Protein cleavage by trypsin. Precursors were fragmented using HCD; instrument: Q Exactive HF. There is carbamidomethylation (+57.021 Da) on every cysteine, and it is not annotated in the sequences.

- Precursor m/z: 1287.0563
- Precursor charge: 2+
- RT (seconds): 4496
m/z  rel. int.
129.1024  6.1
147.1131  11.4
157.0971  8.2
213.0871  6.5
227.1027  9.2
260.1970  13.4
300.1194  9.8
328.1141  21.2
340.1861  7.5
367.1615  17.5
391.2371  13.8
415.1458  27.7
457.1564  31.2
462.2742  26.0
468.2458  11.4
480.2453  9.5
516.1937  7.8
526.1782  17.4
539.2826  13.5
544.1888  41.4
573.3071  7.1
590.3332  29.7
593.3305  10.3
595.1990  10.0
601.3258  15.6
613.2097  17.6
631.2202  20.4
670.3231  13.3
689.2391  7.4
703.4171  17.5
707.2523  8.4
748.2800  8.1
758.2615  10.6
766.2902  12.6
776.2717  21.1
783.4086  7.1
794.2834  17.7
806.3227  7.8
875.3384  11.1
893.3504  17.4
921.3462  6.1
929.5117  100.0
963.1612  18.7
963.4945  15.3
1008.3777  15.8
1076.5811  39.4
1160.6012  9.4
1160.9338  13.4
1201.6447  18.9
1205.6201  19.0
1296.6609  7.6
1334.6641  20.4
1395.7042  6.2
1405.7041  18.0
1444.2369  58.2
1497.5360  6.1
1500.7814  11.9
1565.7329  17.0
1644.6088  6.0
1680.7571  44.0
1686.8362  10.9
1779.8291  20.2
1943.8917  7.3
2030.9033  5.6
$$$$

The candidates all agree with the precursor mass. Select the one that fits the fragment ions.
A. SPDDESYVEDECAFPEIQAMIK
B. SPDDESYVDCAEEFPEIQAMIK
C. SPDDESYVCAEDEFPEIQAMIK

B, namely SPDDESYVDCAEEFPEIQAMIK.

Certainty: 99%
Fragment annotation: 129.1024 [y1-H2O]; 147.1131 [y1]; 157.0971 [a2]; 213.0871 [internal PD]; 227.1027 [internal PE]; 260.1970 [y2]; 300.1194 [b3]; 328.1141 [internal PDD]; 340.1861 [internal PEI]; 391.2371 [y3]; 415.1458 [b4]; 457.1564 [internal PDDE]; 462.2742 [y4]; 468.2458 [internal PEIQ]; 516.1937 [a5]; 526.1782 [b5-H2O]; 539.2826 [internal PEIQA]; 544.1888 [b5]; 573.3071 [y5-NH3]; 590.3332 [y5]; 613.2097 [b6-H2O]; 631.2202 [b6]; 670.3231 [internal PEIQAM]; 703.4171 [y6]; 707.2523 [internal PDDESY]; 766.2902 [a7]; 776.2717 [b7-H2O]; 794.2834 [b7]; 875.3384 [b8-H2O]; 893.3504 [b8]; 929.5117 [y8]; 1008.3777 [b9]; 1076.5811 [y9]; 1205.6201 [y10]; 1334.6641 [y11]; 1405.7041 [y12]; 1497.5360 [b13]; 1565.7329 [y13]; 1644.6088 [b14]; 1680.7571 [y14]; 1779.8291 [y15]